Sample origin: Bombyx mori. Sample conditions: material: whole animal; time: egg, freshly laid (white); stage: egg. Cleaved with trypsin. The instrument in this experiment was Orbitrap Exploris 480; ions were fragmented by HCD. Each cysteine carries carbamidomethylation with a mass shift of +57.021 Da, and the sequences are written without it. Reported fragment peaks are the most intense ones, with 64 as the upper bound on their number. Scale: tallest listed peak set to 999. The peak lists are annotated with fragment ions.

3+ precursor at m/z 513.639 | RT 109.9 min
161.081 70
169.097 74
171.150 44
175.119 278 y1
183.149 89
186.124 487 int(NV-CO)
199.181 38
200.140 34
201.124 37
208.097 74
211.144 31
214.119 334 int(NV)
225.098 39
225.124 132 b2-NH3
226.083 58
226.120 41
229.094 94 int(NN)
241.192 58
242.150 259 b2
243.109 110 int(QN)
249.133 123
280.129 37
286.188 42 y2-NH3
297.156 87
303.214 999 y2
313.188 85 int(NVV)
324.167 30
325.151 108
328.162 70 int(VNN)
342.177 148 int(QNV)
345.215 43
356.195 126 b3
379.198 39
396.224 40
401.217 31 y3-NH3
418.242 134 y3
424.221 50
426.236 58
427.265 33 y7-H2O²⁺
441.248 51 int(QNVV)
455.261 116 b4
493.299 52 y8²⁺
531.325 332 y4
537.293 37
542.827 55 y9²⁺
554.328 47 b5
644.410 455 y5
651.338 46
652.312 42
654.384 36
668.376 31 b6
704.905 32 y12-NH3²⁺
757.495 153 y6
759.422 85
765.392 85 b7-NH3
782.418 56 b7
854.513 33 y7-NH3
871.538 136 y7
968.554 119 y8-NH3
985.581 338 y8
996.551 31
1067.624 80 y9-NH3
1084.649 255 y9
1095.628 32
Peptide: IQNVVNNLIIDKR
Match confidence: firm, 99%
Alternative assignments: none close
Intensity explained: 78%